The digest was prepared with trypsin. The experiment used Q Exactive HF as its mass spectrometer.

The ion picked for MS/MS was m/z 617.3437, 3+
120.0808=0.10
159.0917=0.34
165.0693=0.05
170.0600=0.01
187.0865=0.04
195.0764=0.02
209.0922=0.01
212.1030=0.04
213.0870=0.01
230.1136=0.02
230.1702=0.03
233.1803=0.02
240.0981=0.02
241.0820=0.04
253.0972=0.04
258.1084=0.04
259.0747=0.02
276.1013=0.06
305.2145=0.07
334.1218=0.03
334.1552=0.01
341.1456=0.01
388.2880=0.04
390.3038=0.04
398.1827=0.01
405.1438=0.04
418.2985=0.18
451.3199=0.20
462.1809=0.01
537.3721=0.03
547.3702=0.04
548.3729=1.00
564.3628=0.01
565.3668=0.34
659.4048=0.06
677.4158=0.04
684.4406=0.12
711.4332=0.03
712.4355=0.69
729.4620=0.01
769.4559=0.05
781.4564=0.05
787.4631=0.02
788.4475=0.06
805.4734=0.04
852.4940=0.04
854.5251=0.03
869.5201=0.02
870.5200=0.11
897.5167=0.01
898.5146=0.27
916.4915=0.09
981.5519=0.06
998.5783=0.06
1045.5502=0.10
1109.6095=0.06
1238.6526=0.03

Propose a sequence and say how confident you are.
(+304.21)-LFFWM(+15.99)QEPK(+304.21)
Match probability: 0.99

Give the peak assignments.
120.0808 -> F immonium, 159.0917 -> W immonium, 230.1136 -> int(QE-CO), 240.0981 -> int(QE-H2O), 258.1084 -> int(QE), 276.1013 -> int(M(+15.99)Q), 305.2145 -> tag ion, 334.1218 -> int(WM(+15.99)), 334.1552 -> int(FW), 390.3038 -> a1, 405.1438 -> int(M(+15.99)QE), 418.2985 -> b1, 451.3199 -> y1, 462.1809 -> int(WM(+15.99)Q), 537.3721 -> a2, 548.3729 -> y2, 565.3668 -> b2, 659.4048 -> y3-H2O, 677.4158 -> y3, 684.4406 -> a3, 712.4355 -> b3, 787.4631 -> y4-H2O, 788.4475 -> y4-NH3, 805.4734 -> y4, 870.5200 -> a4, 898.5146 -> b4, 981.5519 -> b5-CH4SO, 1045.5502 -> b5, 1109.6095 -> b6-CH4SO, 1238.6526 -> b7-CH4SO